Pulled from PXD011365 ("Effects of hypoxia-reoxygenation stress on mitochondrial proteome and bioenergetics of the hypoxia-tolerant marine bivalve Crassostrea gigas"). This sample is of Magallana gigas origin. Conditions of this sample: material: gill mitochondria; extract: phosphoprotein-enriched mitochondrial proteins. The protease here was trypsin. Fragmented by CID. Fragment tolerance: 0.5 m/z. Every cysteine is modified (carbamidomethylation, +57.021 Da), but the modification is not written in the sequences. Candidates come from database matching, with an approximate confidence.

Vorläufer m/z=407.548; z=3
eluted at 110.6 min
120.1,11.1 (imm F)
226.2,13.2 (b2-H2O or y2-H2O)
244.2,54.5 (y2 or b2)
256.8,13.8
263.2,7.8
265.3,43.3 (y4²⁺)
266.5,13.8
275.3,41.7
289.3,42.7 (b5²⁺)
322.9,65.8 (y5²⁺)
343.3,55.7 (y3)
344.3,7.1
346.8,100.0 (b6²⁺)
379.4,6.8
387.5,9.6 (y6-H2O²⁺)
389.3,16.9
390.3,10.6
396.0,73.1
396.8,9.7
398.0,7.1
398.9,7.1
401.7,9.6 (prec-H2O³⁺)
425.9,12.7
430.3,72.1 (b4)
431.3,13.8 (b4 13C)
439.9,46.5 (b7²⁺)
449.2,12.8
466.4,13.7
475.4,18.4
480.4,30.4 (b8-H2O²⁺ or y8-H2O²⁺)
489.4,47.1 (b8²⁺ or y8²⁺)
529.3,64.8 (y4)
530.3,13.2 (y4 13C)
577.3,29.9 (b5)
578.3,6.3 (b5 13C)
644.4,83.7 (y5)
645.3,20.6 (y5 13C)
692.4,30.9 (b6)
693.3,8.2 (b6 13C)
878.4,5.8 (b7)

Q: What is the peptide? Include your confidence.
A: DKSVFDWVPK (almost certain)